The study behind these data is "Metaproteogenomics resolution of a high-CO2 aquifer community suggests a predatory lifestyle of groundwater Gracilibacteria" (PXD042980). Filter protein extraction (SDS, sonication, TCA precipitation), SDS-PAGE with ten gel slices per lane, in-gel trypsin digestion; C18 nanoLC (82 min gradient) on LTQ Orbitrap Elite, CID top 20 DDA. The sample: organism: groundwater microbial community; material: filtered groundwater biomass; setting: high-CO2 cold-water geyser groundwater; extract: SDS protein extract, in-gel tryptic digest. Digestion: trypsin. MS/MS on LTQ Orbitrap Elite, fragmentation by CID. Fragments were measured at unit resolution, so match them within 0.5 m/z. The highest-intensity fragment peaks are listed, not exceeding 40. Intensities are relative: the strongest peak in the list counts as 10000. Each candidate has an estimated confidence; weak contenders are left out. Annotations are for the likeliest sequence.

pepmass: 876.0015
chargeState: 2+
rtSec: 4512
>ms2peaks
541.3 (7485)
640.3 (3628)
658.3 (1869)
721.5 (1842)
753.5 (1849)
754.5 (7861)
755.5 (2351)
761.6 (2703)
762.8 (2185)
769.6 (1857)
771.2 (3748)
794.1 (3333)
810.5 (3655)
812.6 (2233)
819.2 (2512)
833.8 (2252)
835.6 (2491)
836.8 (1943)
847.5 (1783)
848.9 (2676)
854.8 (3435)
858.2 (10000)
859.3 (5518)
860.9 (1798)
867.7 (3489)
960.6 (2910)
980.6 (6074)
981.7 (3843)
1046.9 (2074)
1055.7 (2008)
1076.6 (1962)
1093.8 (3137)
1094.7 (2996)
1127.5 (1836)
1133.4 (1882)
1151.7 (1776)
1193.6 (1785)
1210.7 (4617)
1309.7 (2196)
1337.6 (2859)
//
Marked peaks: 541.3 -> y5; 754.5 -> y7; 980.6 -> y9; 1093.8 -> y10; 1309.7 -> y12; 819.2 -> y15^2+; 658.3 -> b6; 771.2 -> b7; 1210.7 -> b11; 761.6 -> y14-H2O^2+; 753.5 -> b7-H2O; 1193.6 -> b11-NH3; 640.3 -> y6 or b6-H2O; 755.5 -> y7 13C; 981.7 -> y9 13C
Candidate: NPTESEIIINVPLALK
How sure: 99%
PTMs: none; Chemical formula: C79H135N19O25; Theoretical neutral mass: 1749.9877 Da; Precursor error: +0.5 ppm; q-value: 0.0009